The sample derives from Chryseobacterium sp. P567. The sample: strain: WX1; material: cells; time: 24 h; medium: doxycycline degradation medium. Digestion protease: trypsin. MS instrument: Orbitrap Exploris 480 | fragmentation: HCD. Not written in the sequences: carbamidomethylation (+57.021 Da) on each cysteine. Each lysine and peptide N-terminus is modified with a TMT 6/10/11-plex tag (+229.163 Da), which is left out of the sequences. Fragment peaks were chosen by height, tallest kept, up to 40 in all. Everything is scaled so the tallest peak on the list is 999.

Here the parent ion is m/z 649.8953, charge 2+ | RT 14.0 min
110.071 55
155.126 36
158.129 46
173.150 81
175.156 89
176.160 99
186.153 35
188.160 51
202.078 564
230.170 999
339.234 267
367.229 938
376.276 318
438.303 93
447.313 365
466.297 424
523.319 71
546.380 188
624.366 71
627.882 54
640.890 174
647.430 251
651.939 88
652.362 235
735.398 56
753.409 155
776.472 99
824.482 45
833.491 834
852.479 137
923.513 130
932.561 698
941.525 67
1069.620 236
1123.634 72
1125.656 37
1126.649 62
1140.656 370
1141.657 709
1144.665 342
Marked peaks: y1 at 376.28, y2 at 447.31, y3 at 546.38, y4 at 647.43, y5 at 776.47, y6 at 833.49, y7 at 932.56, b1 at 367.23, b2 at 466.30, b3 at 523.32, b4 at 652.36, b5 at 753.41, b6 at 852.48, b7 at 923.51, b5-H2O at 735.40, a1 at 339.23, a2 at 438.30, a4 at 624.37, a6 at 824.48, p-H2O(2+) at 640.89, imm H at 110.07, tag ion at 230.17
Sequences that fit:
1) HVGETVAK [0.99]
Modifications: only the fixed ones
Calculated monoisotopic mass: 1297.7760 Da
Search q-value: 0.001
Stretches of unproven order: none